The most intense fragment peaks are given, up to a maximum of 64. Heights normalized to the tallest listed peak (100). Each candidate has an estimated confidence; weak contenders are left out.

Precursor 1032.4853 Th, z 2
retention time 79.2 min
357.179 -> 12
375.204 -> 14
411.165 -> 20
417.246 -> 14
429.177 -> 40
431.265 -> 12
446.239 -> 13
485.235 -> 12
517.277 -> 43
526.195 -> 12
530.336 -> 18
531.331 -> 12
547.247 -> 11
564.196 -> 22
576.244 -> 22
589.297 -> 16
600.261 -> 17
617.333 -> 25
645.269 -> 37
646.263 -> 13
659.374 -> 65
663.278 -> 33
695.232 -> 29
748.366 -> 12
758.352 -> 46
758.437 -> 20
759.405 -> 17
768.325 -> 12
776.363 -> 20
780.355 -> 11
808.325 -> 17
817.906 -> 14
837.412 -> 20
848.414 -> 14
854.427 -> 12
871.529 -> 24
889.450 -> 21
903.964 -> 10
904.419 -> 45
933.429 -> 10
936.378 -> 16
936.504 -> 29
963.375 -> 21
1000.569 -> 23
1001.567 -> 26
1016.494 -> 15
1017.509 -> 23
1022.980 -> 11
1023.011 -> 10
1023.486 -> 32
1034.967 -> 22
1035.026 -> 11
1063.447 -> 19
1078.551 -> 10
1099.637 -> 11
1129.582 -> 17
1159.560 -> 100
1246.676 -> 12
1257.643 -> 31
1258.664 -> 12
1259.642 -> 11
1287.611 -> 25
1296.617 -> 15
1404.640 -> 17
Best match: M(ox)SQYLESMQIGDTIEFR, probability 90%
PTMs: oxidation on M1
Error: +10.7 ppm
Share of listed intensity explained: 7%
Measured neutral mass: 2062.956 Da
Order not fixed by the main ion series: M1-Y4, L5-E6, S7-M8, Q9-I10, G11-R17
Marked peaks: 526.20 is b4 | 768.33 is b6 | 837.41 is y7 | 1023.49 is precursor-H2O²⁺ | 1078.55 is y9 | 1296.62 is y11
Apparently also in the isolation window: ADAVQDSEM(ox)VELVELEIR (2+), giving 417.25 is y3 | 485.24 is b5 | 600.26 is b6 | 659.37 is y5 | 758.44 is y6 | 871.53 is y7 | 963.38 is b9 | 1000.57 is y8 | 1099.64 is y9 | 1246.68 is y10

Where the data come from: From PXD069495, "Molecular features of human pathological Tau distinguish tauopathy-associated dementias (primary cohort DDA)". Sample origin: Homo sapiens. The sample: material: cerebral cortex; clinical group: chronic traumatic encephalopathy; extract: sarkosyl-insoluble fraction. Peptides were generated by digestion with trypsin. Acquired on timsTOF Pro.